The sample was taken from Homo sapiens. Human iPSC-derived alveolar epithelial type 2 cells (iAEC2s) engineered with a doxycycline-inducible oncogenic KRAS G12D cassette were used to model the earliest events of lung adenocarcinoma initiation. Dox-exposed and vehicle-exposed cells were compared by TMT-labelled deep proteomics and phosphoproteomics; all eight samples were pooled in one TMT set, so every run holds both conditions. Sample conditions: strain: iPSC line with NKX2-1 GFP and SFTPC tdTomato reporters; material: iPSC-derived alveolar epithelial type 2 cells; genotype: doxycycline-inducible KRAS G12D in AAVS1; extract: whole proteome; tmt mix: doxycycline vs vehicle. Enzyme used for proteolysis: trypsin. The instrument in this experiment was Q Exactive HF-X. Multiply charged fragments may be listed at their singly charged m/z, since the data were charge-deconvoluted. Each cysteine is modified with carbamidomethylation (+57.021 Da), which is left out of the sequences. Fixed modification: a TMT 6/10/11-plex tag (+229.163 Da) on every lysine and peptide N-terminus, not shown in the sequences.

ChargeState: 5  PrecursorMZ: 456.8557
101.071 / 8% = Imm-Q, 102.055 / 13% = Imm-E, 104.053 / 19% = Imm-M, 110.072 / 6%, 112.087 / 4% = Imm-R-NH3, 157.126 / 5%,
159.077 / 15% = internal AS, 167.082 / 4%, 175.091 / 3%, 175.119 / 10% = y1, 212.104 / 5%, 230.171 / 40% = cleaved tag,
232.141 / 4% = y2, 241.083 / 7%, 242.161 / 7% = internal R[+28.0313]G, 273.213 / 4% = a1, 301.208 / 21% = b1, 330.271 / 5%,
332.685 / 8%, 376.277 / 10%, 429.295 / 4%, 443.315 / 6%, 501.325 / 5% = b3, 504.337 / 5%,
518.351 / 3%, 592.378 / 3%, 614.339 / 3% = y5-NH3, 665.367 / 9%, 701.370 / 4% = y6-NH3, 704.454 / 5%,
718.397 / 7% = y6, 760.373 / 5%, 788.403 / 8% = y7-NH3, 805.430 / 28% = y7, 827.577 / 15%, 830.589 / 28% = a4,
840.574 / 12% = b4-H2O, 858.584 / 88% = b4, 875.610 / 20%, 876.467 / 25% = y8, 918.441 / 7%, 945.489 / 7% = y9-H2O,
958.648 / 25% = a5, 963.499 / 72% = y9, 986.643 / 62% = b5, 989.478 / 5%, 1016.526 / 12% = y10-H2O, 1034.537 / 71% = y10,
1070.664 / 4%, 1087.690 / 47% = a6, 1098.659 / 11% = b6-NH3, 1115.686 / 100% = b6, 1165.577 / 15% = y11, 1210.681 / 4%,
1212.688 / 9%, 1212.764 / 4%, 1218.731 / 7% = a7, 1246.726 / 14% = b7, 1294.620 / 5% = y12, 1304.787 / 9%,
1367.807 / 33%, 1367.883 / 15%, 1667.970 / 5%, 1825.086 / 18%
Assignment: ALSKQEMASASSSQR[+28.0313]GR - 85%
Theoretical neutral mass: 2279.2422 Da; Precursor mass error: -0.0 ppm; Explained intensity: 77%